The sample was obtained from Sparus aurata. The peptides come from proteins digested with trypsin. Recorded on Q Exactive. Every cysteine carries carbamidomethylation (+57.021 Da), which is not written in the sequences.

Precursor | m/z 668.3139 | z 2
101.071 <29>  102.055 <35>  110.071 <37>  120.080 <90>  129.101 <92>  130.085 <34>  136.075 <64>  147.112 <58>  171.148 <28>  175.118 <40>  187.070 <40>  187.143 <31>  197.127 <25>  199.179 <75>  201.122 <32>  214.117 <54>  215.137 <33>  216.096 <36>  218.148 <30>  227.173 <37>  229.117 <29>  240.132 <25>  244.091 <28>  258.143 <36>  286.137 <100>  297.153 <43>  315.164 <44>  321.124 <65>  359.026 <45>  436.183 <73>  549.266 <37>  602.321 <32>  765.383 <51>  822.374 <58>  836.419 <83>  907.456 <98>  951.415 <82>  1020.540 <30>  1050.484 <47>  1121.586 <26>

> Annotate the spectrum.
147.11 is y1 +K, 436.18 is y3 +CE, 549.27 is y4 +I, 822.37 is y6 +SW, 951.42 is y7 +E, 1050.48 is y8 +V, 187.07 is b2 +AD, 286.14 is b3 +V, 129.10 is y1-H2O, 130.09 is y1-NH3, 258.14 is a3, 102.06 is immonium E

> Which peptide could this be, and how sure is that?
1) ADVVESWICEK (99%)

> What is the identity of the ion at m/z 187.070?
m/z 187.070 corresponds to b2, i.e. the first 2 residues (AD), charge 1+.